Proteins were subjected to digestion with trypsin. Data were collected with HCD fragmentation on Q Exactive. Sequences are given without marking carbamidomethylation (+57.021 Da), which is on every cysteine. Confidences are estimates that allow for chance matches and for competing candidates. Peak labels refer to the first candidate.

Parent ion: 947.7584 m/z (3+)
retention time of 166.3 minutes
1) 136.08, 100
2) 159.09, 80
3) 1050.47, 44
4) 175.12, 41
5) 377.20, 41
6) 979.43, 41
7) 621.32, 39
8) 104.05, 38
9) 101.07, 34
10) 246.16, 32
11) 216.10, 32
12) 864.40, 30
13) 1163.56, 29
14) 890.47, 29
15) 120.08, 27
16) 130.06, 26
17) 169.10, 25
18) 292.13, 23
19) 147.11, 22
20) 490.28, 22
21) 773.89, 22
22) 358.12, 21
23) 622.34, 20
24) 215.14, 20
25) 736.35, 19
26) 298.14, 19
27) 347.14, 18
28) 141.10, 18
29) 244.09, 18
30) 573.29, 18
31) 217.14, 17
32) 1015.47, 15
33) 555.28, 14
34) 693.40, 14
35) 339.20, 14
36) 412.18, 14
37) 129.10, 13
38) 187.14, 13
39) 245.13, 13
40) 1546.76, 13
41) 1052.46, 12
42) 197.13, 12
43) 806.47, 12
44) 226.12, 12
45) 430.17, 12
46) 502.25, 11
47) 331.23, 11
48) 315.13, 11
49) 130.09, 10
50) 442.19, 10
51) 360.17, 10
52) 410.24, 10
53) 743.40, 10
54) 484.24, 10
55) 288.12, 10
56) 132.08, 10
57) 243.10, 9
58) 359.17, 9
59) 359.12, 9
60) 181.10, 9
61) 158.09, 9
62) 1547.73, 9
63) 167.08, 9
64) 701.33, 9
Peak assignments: 175.12 -> y1 | 246.16 -> y2 | 377.20 -> y3 | 490.28 -> y4 | 621.32 -> y5 | 736.35 -> y6 | 864.40 -> y7 | 979.43 -> y8 | 1050.47 -> y9 | 1163.56 -> y10 | 215.14 -> b2 | 502.25 -> b5 | 573.29 -> b6 | 1015.47 -> b10 | 158.09 -> y1-NH3 | 360.17 -> y3-NH3 | 197.13 -> b2-H2O | 484.24 -> b5-H2O | 555.28 -> b6-H2O | 187.14 -> a2 | 216.10 -> internal SQ | 217.14 -> internal ML-CO | 244.09 -> internal NE | 245.13 -> internal ML | 288.12 -> internal TDA | 315.13 -> internal ANE | 347.14 -> internal MSQ | 359.12 -> internal DQD | 101.07 -> Imm-Q | 104.05 -> Imm-M | 159.09 -> Imm-W
Interpretation: LTTDAAQANEWMSQMLADQDMLMAR
Match confidence: confident, 99%
Monoisotopic mass: 2840.2602 Da
Backbone bonds with an ion: 14 of 24
Order taken from the database: L1-T2, T3-A5, Q7-E10, W11-M15